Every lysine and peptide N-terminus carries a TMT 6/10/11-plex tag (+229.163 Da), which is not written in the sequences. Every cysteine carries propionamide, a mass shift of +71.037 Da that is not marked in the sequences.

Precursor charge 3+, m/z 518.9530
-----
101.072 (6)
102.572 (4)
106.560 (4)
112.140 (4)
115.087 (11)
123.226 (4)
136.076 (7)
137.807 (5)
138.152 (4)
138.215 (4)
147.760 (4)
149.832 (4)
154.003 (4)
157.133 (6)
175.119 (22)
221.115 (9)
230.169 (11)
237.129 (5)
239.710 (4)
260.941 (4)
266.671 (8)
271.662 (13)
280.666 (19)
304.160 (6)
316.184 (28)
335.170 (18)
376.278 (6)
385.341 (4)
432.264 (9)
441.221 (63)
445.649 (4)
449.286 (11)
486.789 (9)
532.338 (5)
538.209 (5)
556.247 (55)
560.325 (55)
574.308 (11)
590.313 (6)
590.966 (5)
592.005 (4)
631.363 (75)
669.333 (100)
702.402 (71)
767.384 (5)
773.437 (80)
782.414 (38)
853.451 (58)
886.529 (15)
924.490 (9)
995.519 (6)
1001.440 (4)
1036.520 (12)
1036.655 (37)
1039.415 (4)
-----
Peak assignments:
| m/z | ion |
|---|---|
| 175.12 | y1 +R |
| 304.16 | y2 +E |
| 441.22 | y3 +H |
| 221.12 | y3^2+ |
| 556.25 | y4 +D |
| 669.33 | y5 +I |
| 335.17 | y5^2+ |
| 782.41 | y6 +I |
| 853.45 | y7 +A |
| 924.49 | y8 +A |
| 995.52 | y9 +A |
| 432.26 | b2 +TT |
| 560.33 | b3 +Q |
| 631.36 | b4 +A |
| 702.40 | b5 +A |
| 773.44 | b6 +A |
| 886.53 | b7 +I |
| 532.34 | a3 |
| 101.07 | Imm-Q |
| 230.17 | intact tag |
Match: TTQAAAIIDHER - near certain
Chemical formula: C63[13C]4H112N19[15N]O22
Cleavages seen: 10 of 11
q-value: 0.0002
From protein: Serine/threonine-protein kinase MRCK alpha (Cdc42bpa, Q3UU96)
Position in protein: 1216-1227
Precursor neutral mass: 1553.837 Da
Residues the ladder does not order: T1-T2

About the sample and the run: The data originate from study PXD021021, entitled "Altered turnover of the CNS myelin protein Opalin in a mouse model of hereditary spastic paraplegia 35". Source species: Mus musculus. Myelin purified from brain by sucrose gradient; acetone precipitation, DTT reduction, acrylamide alkylation, trypsin digestion, TMTsixplex labelling, OFFGEL fractionation (12 fractions), StageTip desalting; Easy-nLC C18 60 min gradient, Orbitrap Velos HCD top10. Experimental condition: material: brain myelin; mixed conditions: wild type and FA2H knockout at 6, 13 and 17 months. Enzymatic digestion was performed using trypsin. The instrument in this experiment was LTQ Orbitrap Velos. The software merged each recognised isotope cluster into one peak at charge 1.